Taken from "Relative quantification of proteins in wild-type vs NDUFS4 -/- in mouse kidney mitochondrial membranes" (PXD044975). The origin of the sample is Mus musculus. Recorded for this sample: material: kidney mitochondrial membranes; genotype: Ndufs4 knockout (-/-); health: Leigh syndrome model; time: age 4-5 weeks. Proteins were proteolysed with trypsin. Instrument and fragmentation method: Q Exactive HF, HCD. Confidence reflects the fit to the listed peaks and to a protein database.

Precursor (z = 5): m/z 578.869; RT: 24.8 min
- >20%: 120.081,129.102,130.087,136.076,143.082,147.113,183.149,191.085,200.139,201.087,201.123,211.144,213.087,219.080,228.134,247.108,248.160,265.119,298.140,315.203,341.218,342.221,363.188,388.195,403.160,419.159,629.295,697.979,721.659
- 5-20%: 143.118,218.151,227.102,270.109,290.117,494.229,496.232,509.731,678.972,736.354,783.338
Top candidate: SMAEPLVAGPDEKGETSAESEHDAHPAK (0.90)
Modified residues: none
Elemental formula: C120H188N34O47S
Cleavages seen: 13 of 27
Precursor neutral mass: 2889.309 Da
Specificity: one end was not made by the enzyme
Residues the ladder does not order: S1-M2, P5-L6, P10-K13, G14-E19, S20-E21, H22-H25
Annotation:
315.203 y3
129.102 y1-H2O
147.113 y1
629.295 b6
191.085 a2
228.134 VAG internal
183.149 PL-CO internal
697.979 y20+++
721.659 y21+++
211.144 PL internal
219.080 b2
201.087 AE internal
200.139 y2-H2O
130.087 y1-NH3
298.140 AEP internal
341.218 LVAG internal
419.159 b4
388.195 y7++
213.087 PD internal
201.123 y2-NH3
783.338 y15++
290.117 b3
218.151 y2
227.102 EP internal
678.972 y19+++
270.109 GPD internal
496.232 y9++